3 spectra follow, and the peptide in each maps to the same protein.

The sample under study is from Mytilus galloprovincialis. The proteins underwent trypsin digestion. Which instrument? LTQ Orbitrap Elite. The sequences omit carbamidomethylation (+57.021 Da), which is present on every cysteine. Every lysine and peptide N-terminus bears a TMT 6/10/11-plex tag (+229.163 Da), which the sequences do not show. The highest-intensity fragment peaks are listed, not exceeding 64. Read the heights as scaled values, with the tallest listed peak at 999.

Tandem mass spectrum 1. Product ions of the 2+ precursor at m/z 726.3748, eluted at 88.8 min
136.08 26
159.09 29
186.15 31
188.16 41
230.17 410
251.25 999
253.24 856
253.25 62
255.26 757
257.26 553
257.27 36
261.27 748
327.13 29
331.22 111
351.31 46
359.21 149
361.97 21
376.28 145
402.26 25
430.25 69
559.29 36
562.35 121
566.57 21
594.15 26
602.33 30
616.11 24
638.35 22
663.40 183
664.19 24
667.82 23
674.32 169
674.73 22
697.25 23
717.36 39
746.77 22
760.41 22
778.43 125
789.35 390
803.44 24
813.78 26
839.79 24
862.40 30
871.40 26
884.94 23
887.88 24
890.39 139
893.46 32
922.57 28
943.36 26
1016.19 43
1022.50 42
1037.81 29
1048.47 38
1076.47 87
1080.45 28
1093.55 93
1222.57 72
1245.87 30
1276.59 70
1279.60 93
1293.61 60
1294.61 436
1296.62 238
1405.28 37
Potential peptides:
1. EAEDDTWK: 0.99
Fragment matches: 230.17 = cleaved tag, 789.35 = b5, 663.40 = y3, 674.32 = b4, 359.21 = b1, 376.28 = y1, 890.39 = b6, 778.43 = y4, 562.35 = y2, 331.22 = a1, 1093.55 = y7, 1076.47 = b7, 430.25 = b2, 1022.50 = y6, 717.36 = p-H2O²⁺, 559.29 = b3, 893.46 = y5, 862.40 = a6, 159.09 = imm. W, 402.26 = a2

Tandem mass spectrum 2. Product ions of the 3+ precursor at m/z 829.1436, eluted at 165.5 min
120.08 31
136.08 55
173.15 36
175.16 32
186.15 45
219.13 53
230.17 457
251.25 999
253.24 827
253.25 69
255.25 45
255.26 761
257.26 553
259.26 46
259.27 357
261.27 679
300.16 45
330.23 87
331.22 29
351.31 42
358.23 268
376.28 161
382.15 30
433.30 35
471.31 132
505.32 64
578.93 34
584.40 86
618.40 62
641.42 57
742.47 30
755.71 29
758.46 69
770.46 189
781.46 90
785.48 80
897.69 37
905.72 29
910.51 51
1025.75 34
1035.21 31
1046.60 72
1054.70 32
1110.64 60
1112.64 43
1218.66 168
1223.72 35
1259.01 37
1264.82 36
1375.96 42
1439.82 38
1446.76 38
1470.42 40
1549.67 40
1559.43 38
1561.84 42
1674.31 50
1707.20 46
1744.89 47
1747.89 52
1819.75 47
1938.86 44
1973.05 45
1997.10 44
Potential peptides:
1. QLLGELYGDKEYLEK: 0.99
Fragment matches: 230.17 = cleaved tag, 358.23 = b1, 770.46 = b5, 1218.66 = b9, 376.28 = y1, 471.31 = b2, 781.46 = y4, 330.23 = a1, 584.40 = b3, 1046.60 = b7, 505.32 = y2, 618.40 = y3, 641.42 = b4, 136.08 = imm. Y, 910.51 = y5, 300.16 = internal LGE, 1997.10 = y13-H2O, 1439.82 = y8, 742.47 = a5

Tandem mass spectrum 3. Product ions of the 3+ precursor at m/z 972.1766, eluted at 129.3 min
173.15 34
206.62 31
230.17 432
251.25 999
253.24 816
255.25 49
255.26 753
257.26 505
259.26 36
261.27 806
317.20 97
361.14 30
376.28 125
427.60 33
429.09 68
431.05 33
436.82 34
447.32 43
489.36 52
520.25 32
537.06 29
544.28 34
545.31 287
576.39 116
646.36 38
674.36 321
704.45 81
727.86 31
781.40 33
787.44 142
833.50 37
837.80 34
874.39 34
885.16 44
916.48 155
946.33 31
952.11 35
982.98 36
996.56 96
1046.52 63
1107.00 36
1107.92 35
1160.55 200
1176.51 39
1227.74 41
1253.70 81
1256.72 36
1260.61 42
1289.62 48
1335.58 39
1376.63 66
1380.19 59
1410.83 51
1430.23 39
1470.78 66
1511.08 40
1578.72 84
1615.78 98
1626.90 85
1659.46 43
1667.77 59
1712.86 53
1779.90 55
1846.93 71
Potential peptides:
1. SLDEIEEDQSEGKYEQSLK: 0.99
Fragment matches: 230.17 = cleaved tag, 674.36 = b4, 545.31 = b3, 1160.55 = b8, 916.48 = b6, 787.44 = b5, 376.28 = y1, 576.39 = y3, 317.20 = b1, 996.56 = y6, 1626.90 = y10, 704.45 = y4, 489.36 = y2, 1410.83 = y8, 646.36 = a4, 833.50 = y5

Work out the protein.
Outer dynein arm-docking complex subunit 4 (MGAL_10B020476, A0A8B6DRX3).

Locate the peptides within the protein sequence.
QLLGELYGDKEYLEK (216-230), SLDEIEEDQSEGKYEQSLK (300-318), EAEDDTWK (452-459).

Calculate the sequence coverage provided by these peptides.
The covered part amounts to 42 of 674 residues (6%).